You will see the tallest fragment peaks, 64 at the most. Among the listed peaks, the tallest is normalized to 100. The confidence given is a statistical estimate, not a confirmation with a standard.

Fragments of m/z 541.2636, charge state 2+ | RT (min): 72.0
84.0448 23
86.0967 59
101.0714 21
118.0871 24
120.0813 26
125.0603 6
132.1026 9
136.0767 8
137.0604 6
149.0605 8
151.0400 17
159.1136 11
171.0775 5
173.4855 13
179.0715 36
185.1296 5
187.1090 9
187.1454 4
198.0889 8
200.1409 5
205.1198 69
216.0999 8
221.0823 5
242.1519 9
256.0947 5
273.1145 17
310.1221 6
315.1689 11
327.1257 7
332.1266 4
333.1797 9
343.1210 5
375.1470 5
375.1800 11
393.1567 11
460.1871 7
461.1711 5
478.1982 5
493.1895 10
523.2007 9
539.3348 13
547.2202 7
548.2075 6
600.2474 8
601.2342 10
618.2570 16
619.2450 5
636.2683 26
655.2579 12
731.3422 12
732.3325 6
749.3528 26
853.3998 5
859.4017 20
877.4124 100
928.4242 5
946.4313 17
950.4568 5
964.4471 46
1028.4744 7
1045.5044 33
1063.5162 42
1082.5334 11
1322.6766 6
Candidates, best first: {"QSFDSALQSV": 0.99}
Mods: none | Precursor mass error: +3.6 ppm | Backbone bonds with an ion: 6 of 9 | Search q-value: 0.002 | Protein match: E3 SUMO-protein ligase RanBP2 (RANBP2, P49792) | Precursor neutral mass: 1080.513 Da
Ions assigned: 118.09 y1 +V, 205.12 y2 +S, 333.18 y3 +Q, 216.10 b2 +QS, 478.20 b4 +FD, 636.27 b6 +SA, 749.35 b7 +L, 877.41 b8 +Q, 964.45 b9 +S, 187.11 y2-H2O, 315.17 y3-H2O, 198.09 b2-H2O, 460.19 b4-H2O, 461.17 b4-NH3, 547.22 b5-H2O, 548.21 b5-NH3, 618.26 b6-H2O, 619.25 b6-NH3, 731.34 b7-H2O, 732.33 b7-NH3, 859.40 b8-H2O, 946.43 b9-H2O, 101.07 a1, 185.13 internal AL, 242.15 internal LQ, 84.04 immonium Q-NH3, 86.10 immonium L/I, 120.08 immonium F

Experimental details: Biological source: Homo sapiens. No protease was added before measurement. Spectrometer: Orbitrap Fusion.